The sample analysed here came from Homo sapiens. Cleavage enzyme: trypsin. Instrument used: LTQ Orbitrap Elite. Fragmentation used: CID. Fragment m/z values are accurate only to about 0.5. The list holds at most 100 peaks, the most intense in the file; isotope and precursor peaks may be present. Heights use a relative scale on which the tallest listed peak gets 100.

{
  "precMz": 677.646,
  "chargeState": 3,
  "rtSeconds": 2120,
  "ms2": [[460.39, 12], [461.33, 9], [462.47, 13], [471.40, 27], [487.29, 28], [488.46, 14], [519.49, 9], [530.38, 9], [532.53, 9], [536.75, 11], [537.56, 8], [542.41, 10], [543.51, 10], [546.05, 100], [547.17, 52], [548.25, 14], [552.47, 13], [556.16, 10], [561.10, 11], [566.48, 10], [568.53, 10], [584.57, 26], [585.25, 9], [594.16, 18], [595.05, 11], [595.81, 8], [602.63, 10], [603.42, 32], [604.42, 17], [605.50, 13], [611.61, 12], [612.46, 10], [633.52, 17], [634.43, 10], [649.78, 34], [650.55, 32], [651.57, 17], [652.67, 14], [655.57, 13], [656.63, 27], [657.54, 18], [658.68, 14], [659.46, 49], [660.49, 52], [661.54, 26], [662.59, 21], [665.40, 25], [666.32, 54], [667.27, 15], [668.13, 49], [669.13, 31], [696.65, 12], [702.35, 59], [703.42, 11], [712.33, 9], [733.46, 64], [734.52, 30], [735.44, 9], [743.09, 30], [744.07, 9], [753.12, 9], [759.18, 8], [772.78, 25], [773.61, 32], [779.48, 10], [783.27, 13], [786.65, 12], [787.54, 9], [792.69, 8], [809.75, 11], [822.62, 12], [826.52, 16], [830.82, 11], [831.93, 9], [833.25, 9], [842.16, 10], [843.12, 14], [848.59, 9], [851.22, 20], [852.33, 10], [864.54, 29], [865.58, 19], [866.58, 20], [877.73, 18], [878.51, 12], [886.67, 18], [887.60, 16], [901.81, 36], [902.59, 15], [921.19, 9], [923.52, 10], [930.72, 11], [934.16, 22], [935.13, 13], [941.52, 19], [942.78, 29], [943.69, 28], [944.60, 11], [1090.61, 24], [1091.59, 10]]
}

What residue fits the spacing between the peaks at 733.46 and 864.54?
That is a gap of 131.08, so it matches methionine (M) (residue mass 131.04).

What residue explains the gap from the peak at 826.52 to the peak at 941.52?
The match is serine (S) with formylation: gap 115.00, residue mass 115.03.

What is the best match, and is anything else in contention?
DNTRPGANS(fo)PEMWSEAIK
Estimated confidence: 90%

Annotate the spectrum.
mz,ion
546.05,y9++
733.46,y6
660.49,y11++
901.81,y16++
649.78,b12++
603.42,y10++
734.52,y6 13C
743.09,b13++
864.54,y7
487.29,b4
471.40,b9++
1090.61,y9
851.22,y15++ or b15++
865.58,y7 13C
941.52,b9
886.67,b16++
826.52,b8
786.65,b14++
460.39,y4
1091.59,y9 13C
712.33,b7

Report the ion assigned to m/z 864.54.
It is y7 at m/z 864.54: the last 7 residues (MWSEAIK), charge 1+.